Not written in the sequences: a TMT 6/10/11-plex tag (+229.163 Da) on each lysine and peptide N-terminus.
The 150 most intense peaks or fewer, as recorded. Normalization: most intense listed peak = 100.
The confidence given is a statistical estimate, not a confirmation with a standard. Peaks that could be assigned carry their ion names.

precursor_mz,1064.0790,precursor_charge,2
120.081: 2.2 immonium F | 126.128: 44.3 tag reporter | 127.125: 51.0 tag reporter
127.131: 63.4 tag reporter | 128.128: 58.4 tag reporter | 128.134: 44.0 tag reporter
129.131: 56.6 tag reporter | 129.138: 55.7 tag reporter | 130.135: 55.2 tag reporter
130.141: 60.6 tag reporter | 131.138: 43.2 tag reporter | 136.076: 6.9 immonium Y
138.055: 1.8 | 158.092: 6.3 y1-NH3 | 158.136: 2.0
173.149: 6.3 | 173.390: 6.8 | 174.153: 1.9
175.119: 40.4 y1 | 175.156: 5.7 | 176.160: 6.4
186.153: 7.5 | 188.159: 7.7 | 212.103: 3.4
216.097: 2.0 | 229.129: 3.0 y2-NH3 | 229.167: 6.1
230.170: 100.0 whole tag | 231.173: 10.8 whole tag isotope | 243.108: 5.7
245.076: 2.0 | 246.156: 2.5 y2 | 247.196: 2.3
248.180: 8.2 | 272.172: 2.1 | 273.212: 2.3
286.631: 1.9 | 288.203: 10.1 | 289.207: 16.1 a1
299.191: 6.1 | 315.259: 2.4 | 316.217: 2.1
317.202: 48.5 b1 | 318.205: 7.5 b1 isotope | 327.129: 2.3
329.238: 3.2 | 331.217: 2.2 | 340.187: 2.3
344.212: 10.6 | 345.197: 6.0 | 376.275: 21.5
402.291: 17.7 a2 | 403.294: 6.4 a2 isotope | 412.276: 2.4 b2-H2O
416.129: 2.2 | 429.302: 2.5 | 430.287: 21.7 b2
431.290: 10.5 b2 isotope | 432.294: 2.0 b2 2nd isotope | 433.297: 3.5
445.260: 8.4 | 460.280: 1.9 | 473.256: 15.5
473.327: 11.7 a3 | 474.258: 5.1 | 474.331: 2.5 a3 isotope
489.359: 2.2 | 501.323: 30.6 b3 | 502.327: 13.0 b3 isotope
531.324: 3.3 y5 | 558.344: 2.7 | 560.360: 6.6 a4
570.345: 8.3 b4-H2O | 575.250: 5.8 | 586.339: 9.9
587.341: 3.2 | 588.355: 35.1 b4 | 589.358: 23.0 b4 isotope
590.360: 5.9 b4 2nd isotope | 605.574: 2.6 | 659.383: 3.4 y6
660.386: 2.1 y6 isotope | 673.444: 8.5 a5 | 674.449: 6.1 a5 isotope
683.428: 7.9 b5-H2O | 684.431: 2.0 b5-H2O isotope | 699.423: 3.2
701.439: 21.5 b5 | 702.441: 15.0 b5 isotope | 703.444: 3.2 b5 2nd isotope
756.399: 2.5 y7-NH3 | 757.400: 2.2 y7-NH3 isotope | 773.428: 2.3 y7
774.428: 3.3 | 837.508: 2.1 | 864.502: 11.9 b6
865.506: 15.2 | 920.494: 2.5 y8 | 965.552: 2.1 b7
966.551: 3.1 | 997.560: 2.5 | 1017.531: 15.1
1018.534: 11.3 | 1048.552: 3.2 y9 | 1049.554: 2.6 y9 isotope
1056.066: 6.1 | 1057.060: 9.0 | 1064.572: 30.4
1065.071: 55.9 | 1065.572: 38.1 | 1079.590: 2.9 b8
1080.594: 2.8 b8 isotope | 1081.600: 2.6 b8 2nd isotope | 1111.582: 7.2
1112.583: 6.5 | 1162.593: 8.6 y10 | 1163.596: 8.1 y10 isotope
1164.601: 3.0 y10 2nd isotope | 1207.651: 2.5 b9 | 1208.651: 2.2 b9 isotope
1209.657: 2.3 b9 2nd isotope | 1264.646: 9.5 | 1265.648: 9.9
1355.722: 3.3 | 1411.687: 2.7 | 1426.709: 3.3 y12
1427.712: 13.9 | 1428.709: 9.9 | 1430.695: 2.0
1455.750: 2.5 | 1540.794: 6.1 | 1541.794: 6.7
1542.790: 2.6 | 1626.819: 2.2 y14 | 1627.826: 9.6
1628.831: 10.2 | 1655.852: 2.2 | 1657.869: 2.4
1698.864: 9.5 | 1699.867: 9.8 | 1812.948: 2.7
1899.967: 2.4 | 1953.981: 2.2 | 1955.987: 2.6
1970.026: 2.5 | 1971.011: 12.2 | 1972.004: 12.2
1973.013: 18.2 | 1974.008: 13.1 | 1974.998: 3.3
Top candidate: SIASLYTNQFNQTALAR
Confidence: 90%
Mods: only the fixed ones; Formula: C91[13C]4H152N25[15N]O29; Theoretical neutral mass: 2126.1323 Da; Error: +5.2 ppm; Cleavages seen: 14 of 16; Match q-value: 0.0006; Species: Drosophila melanogaster; Precursor neutral mass: 2126.143 Da

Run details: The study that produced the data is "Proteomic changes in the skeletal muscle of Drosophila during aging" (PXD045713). The sample originates from Drosophila melanogaster. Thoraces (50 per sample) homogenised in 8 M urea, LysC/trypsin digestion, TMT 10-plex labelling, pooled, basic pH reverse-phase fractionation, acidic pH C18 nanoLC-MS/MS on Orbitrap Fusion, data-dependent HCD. The sample: run type: fraction series; strain: w1118; material: thorax (skeletal muscle), male; mixed conditions: age 1 week and 8 weeks; fraction: 9. Digestion enzyme: trypsin. Instrument: Orbitrap Fusion (fragmentation by HCD).